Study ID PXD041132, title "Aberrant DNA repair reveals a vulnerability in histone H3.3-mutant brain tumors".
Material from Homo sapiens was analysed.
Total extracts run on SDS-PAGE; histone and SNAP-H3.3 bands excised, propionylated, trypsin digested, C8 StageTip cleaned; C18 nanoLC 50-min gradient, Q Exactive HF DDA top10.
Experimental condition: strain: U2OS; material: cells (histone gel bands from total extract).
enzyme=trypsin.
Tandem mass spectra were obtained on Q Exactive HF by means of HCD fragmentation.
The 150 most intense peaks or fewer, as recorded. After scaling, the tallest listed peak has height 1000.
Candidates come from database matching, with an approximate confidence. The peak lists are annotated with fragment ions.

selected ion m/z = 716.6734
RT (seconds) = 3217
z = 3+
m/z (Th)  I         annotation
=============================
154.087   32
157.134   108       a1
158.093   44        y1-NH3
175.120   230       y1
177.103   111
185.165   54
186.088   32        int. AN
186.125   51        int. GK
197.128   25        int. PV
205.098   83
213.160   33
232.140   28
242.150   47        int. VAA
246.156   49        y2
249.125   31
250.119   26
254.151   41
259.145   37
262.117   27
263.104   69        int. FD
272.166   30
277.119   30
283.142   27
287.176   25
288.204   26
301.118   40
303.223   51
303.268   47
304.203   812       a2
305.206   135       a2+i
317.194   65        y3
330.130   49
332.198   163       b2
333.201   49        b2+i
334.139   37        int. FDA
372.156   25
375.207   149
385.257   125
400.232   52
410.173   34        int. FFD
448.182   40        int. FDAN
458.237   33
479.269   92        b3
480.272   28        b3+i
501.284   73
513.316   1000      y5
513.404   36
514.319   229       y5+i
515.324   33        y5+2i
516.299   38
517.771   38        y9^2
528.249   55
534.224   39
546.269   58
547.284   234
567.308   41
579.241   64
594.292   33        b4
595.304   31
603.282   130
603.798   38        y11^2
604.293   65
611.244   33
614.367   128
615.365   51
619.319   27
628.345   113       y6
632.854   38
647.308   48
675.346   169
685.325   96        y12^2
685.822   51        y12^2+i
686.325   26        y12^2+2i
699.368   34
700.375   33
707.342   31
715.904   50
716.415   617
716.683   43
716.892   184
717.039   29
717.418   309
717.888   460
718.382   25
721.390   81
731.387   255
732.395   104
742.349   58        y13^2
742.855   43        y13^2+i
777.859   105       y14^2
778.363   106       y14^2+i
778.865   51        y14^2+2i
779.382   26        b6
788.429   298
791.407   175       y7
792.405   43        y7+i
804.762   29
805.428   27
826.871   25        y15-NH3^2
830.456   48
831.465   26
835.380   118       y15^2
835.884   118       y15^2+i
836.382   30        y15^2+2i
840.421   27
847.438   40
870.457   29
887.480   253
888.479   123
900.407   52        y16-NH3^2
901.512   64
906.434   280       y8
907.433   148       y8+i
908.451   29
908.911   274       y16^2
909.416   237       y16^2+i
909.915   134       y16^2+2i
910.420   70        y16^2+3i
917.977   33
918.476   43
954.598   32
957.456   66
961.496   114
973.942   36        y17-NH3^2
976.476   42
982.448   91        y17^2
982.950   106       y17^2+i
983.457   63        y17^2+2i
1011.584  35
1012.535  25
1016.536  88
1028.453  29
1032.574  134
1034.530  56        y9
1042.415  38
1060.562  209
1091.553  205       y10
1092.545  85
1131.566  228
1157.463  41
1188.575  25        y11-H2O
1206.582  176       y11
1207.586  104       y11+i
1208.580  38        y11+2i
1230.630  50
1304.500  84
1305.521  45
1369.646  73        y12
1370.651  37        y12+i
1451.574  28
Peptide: K(+56.03)FFDANYDGKDYDPVAAR
Reliability: high
PTMs: propionylation on K1; Theoretical neutral mass: 2146.9960 Da; Share of listed intensity explained: 49%; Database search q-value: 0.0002; Protein match: Microtubule-associated protein RP/EB family member 1 (MAPRE1, Q15691)